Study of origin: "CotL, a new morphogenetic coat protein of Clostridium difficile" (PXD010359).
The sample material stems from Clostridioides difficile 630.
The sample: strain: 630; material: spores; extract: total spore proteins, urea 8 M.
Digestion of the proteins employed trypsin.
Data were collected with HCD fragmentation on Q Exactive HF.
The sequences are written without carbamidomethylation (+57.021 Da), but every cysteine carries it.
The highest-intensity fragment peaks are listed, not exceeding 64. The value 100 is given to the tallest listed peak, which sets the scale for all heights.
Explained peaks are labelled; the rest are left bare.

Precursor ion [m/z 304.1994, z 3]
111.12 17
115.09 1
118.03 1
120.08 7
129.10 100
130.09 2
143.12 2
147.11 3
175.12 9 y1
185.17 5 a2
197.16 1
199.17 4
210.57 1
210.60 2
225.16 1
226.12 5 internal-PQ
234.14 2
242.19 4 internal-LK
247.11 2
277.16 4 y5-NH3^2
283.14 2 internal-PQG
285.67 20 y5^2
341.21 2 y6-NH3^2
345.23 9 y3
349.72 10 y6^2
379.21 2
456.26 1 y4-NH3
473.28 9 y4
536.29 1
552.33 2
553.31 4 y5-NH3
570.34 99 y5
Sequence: VLKPQGIR, 99%
Mods: none | Molecular formula: C41H75N13O10 | Monoisotopic mass: 909.5760 Da | Precursor error: +0.4 ppm | Share of listed intensity explained: 55% | Cleavages seen: 5 of 7 | Source protein: Two-component sensor histidine kinase (CD630_09970, Q18AJ6) | Residues the ladder does not order: V1-L2, G6-I7